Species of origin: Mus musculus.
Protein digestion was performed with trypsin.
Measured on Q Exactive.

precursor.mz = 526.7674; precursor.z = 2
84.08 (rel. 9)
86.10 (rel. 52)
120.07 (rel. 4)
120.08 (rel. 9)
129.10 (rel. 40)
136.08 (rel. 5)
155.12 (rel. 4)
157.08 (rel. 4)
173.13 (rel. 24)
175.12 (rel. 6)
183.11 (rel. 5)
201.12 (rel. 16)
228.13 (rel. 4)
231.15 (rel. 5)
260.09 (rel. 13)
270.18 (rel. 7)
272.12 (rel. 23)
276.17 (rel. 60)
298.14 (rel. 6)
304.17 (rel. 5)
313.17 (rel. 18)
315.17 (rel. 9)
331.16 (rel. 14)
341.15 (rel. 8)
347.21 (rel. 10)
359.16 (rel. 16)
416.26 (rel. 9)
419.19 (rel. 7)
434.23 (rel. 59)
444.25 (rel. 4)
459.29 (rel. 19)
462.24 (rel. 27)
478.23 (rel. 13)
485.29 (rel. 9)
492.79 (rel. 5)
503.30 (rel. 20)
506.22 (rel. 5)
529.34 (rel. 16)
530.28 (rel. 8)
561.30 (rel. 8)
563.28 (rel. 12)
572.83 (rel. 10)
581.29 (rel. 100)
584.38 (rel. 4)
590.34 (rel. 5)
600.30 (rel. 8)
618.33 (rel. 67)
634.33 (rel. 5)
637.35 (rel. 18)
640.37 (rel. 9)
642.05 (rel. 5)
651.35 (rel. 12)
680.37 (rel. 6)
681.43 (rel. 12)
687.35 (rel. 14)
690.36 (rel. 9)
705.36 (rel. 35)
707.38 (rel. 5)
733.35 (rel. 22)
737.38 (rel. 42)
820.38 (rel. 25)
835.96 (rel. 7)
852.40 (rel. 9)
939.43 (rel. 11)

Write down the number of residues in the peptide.
The peptide is 10 residues long.

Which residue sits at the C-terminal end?
Threonine (T).

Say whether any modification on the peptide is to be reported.
No modification to report.

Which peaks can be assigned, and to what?
84.08 -> Imm-K-NH3; 86.10 -> Imm-L/I; 120.07 -> y1; 120.08 -> Imm-F; 173.13 -> a2; 183.11 -> b2-H2O; 201.12 -> b2; 260.09 -> internal-SDG; 272.12 -> internal-DGV; 298.14 -> b3-H2O; 304.17 -> internal-GVF; 315.17 -> internal-KAD; 347.21 -> internal-FKA; 359.16 -> internal-SDGV; 419.19 -> internal-DGVF; 434.23 -> y4; 462.24 -> internal-FKAD; 563.28 -> y5-H2O; 581.29 -> y5; 680.37 -> y6; 737.38 -> y7; 852.40 -> y8

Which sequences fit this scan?
- LSDGVFKADT 99%

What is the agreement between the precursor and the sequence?
A theoretical m/z of 526.7666 puts the error at +1.6 ppm.

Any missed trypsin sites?
The peptide has 1, after K7.

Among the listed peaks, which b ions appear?
b2.